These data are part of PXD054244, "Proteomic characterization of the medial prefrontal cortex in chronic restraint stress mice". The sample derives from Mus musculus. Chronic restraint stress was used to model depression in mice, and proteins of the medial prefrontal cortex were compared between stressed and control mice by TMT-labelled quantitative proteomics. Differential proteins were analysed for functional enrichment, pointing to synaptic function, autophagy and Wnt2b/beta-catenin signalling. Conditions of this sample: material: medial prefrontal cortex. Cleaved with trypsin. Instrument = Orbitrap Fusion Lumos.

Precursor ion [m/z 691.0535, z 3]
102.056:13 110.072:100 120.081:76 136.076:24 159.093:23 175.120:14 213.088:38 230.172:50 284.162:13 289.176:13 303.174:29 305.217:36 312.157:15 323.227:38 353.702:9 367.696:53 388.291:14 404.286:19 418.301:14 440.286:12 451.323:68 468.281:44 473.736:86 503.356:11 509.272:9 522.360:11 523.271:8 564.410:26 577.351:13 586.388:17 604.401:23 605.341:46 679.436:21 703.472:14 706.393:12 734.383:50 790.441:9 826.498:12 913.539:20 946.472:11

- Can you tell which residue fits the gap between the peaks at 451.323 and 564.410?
  Here the gap is 113.087, a match for leucine or isoleucine (L/I) with its residue mass of 113.084.

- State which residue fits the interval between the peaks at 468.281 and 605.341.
  Gap: 137.060 | Match: histidine (H) | Residue mass: 137.059

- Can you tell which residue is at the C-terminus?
  It is lysine (K).

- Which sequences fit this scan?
  [+304.2071]-YHEPDVISFDLK[+304.2071]
Reliability: 0.99

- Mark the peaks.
  102.056  imm. E
110.072  imm. H
120.081  imm. F
136.076  imm. Y
213.088  internal PD
303.174  b2(2+)
305.217  whole tag
312.157  internal PDV
367.696  b3(2+)
440.286  a1
451.323  y1
468.281  b1
473.736  b5(2+)
523.271  b6(2+)
564.410  y2
577.351  a2
605.341  b2
679.436  y3
706.393  a3
734.383  b3
826.498  y4
913.539  y5
946.472  b5